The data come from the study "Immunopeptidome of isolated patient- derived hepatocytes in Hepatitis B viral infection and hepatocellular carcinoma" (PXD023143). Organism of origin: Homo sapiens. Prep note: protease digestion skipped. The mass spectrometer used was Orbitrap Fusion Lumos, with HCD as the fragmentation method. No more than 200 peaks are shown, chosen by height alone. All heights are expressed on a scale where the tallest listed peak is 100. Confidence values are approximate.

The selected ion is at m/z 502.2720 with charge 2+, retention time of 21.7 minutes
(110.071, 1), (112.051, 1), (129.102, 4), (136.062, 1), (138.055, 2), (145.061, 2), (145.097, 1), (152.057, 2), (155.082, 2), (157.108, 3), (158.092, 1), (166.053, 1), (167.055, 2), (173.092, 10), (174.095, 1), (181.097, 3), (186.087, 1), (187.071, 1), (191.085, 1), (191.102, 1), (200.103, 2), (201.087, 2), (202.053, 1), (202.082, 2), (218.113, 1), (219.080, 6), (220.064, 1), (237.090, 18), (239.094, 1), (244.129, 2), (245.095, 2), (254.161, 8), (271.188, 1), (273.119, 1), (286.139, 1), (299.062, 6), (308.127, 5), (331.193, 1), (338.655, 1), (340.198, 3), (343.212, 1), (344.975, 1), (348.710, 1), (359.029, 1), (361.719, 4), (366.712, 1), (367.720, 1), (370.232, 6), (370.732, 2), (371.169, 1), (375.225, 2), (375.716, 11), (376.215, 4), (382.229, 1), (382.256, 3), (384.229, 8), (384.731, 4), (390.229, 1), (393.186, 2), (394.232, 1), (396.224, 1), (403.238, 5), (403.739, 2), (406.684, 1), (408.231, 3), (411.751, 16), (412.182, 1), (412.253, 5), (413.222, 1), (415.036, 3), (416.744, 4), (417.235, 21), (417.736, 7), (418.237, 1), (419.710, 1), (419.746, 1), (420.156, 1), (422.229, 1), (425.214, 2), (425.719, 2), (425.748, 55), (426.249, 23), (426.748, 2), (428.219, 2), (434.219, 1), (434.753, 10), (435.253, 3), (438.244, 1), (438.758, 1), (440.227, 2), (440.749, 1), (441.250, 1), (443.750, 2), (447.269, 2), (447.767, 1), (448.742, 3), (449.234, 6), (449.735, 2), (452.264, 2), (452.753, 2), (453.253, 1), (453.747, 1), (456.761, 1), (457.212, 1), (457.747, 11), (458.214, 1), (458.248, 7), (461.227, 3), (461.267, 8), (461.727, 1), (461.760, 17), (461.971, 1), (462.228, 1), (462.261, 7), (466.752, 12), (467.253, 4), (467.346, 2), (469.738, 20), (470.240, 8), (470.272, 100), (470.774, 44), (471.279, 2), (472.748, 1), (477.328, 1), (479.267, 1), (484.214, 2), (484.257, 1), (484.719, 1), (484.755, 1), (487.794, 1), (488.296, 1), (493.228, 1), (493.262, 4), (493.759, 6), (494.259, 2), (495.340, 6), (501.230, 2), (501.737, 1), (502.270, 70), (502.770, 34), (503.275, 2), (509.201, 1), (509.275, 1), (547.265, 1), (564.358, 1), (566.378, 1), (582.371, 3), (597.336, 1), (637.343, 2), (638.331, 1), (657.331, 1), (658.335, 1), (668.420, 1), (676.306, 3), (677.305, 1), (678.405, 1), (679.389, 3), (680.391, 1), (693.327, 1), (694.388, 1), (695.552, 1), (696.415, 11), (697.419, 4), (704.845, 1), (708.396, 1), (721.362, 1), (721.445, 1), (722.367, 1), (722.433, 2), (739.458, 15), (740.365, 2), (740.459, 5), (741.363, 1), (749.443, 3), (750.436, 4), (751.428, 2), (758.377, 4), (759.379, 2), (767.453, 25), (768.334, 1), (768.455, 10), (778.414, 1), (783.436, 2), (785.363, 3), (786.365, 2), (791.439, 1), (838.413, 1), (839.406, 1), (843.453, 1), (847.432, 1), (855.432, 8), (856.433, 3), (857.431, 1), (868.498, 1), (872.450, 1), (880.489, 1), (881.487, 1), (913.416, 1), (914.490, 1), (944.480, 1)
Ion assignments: y2 +M(ox)A (237.09); y3 +A (308.13); y5 +SN (509.20); y8 +PKL (847.43); b2 +RP (254.16); b3 +K (382.26); b4 +L (495.34); b5 +S (582.37); b6 +N (696.42); b6²⁺ (348.71); b7 +A (767.45); b7²⁺ (384.23); b8 +M(ox) (914.49); b8²⁺ (457.75); y2-CH4SO (173.09); y2-H2O (219.08); y3-CH4SO (244.13); y8-CH4SO (783.44); b4-H2O (477.33); b5-H2O (564.36); b6-H2O (678.41); b6-NH3 (679.39); b6-NH3²⁺ (340.20); b7-H2O (749.44); b7-H2O²⁺ (375.23); b7-NH3²⁺ (375.72); b8-H2O²⁺ (448.74); b8-NH3²⁺ (449.23); a4 (467.35); a6 (668.42); a7 (739.46); precursor-CH4SO²⁺ (470.27); precursor-H2O²⁺ (493.26); precursor-NH3²⁺ (493.76); precursor²⁺ (502.27); int(SNA) (273.12); int(SNAM(ox)) (420.16); y2-CH4SO M+1 (174.10); b7-NH3²⁺ M+1 (376.22); b7²⁺ M+1 (384.73); b8-NH3²⁺ M+1 (449.74); b8²⁺ M+1 (458.25); precursor-CH4SO²⁺ M+1 (470.77); precursor-CH4SO²⁺ M+2 (471.28); precursor-NH3²⁺ M+1 (494.26); precursor²⁺ M+1 (502.77); precursor²⁺ M+2 (503.28); b6-NH3 M+1 (680.39); b6 M+1 (697.42); a7 M+1 (740.46); b7 M+1 (768.46)
Best match: RPKLSNAM(ox)A - 0.99
Mods: oxidation on M8
Elemental formula: C41H74N14O13S
Calculated monoisotopic mass: 1002.5280 Da
Precursor error: +1.4 ppm
Share of listed intensity explained: 53%
Cleavages seen: 8 of 8
Organism: Homo sapiens
Neutral mass: 1002.529 Da
Further peaks fit a co-eluting peptide: M(ox)PTRPGEQA/2 at m/z 501.74, with y2 (218.11); b2 (245.10); y5 (501.23); y6 (657.33); y7 (758.38); b7 (785.36); y8 (855.43); b8 (913.42)